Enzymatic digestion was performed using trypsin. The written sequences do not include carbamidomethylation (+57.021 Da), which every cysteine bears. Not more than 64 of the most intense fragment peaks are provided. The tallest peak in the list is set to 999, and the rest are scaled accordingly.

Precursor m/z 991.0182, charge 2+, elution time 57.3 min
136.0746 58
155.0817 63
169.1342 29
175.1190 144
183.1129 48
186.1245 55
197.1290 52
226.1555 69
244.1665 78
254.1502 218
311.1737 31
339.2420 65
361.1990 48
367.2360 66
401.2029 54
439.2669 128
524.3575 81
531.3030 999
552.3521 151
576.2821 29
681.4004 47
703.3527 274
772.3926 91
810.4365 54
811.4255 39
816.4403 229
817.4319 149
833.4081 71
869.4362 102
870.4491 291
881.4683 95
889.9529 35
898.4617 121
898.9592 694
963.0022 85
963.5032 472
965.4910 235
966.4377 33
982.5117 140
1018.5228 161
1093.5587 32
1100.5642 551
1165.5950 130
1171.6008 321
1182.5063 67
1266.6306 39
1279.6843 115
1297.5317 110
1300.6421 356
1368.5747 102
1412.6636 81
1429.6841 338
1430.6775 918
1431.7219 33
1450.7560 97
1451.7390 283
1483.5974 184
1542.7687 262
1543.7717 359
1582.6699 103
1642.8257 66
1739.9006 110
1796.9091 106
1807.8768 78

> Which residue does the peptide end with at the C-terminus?
Residue: arginine (R).

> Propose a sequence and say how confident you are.
GKGPVIEEAHFLGDGLWR
Estimated probability: 0.99

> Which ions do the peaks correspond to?
175.1190 y1
361.1990 y2
531.3030 y4
703.3527 y6
816.4403 y7
963.5032 y8
1100.5642 y9
1171.6008 y10
1300.6421 y11
1429.6841 y12
1542.7687 y13
898.4617 y16(2+)
186.1245 b2
439.2669 b5
552.3521 b6
681.4004 b7
810.4365 b8
881.4683 b9
1018.5228 b10
1165.5950 b11
1412.6636 y12-17
889.9529 y16-17(2+)
524.3575 a6
982.5117 precursor-17(2+)
155.0817 internal GP
169.1342 internal PV-28
197.1290 internal PV
254.1502 internal GPV
367.2360 internal GPVI
1543.7717 y13+i
Apparently also in the isolation window: LSAEVDADTDNFENWEK (2+), giving b4 401.2029, y4 576.2821, y7 966.4377, y9 1182.5063, y10 1297.5317, y11 1368.5747, y12 1483.5974, y13 1582.6699